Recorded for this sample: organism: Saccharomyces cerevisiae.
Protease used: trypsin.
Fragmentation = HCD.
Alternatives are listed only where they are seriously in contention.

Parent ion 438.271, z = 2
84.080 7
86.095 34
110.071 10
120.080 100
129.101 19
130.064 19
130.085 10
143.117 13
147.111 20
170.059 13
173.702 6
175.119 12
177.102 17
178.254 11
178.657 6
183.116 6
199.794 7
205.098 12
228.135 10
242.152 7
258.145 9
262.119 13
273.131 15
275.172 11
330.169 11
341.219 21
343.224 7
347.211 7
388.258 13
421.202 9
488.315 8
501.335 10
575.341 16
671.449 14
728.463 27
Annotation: 147.11 (y1) | 275.17 (y2) | 388.26 (y3) | 501.34 (y4) | 671.45 (y6) | 728.46 (y7) | 205.10 (b2) | 262.12 (b3) | 129.10 (y1-H2O) | 130.09 (y1-NH3) | 258.15 (y2-NH3) | 177.10 (a2) | 228.14 (int GGL) | 242.15 (int IQ) | 341.22 (int GGLI) | 84.08 (imm(K-NH3)) | 86.10 (imm(L/I)) | 120.08 (imm(F))
Candidate peptides:
  FGGLIIQK (confidence 99%)
Modified residues: none
Elemental formula: C42H70N10O10
Theoretical neutral mass: 874.5276 Da
Matched intensity: 67%
Backbone bonds with an ion: 7 of 7
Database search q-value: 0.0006
Order taken from the database: none